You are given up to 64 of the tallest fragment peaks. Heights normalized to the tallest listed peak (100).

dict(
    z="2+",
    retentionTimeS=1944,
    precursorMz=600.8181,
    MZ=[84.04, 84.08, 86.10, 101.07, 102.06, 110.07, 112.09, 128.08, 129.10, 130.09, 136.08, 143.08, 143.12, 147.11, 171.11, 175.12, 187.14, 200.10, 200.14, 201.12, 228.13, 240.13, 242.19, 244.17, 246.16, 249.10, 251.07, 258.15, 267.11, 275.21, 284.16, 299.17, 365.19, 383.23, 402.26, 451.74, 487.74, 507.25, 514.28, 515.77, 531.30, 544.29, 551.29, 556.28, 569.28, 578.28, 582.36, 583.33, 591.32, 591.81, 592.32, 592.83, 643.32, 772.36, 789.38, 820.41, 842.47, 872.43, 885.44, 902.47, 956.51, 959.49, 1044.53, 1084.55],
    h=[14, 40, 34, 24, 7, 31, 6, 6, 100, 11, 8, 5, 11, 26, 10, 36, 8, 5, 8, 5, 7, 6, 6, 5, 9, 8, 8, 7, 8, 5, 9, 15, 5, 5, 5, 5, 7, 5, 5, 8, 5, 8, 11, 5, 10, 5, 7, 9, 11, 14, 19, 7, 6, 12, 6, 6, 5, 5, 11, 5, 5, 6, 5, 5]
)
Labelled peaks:
y1: 175.12
y2: 246.16
y3: 402.26
y4: 531.30
y6: 789.38
y7: 902.47
y7^2: 451.74
y8^2: 515.77
y9^2: 551.29
b2: 171.11
b3: 299.17
y5-NH3: 643.32
y6-NH3: 772.36
y7-NH3: 885.44
y8-NH3^2: 507.25
a2: 143.12
immonium E-H2O: 84.04
immonium L/I: 86.10
immonium Q: 101.07
immonium E: 102.06
immonium R-NH3: 112.09
Peptide: VAQLEEERAR [very strong]
Modified residues: none | Elemental formula: C49H85N17O18 | Calculated monoisotopic mass: 1199.6258 Da | Matched intensity: 34% | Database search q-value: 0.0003 | Precursor neutral mass: 1199.622 Da | Residues whose order the peaks leave open: none

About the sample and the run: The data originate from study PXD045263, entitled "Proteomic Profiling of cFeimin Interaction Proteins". Sample species: Homo sapiens. The sample: strain: HSkMC; material: skeletal muscle cells; genotype: overexpression of Flag-tagged cFeimin; treatment: adenoviral infection; bait Flag-cFeimin; time: 48 h differentiation; extract: anti-Flag (DYKDDDK) agarose pull-down; fraction: gel region 75-150 kDa. The digestion used trypsin. The mass spectrometer used was Orbitrap Fusion, with HCD as the fragmentation method.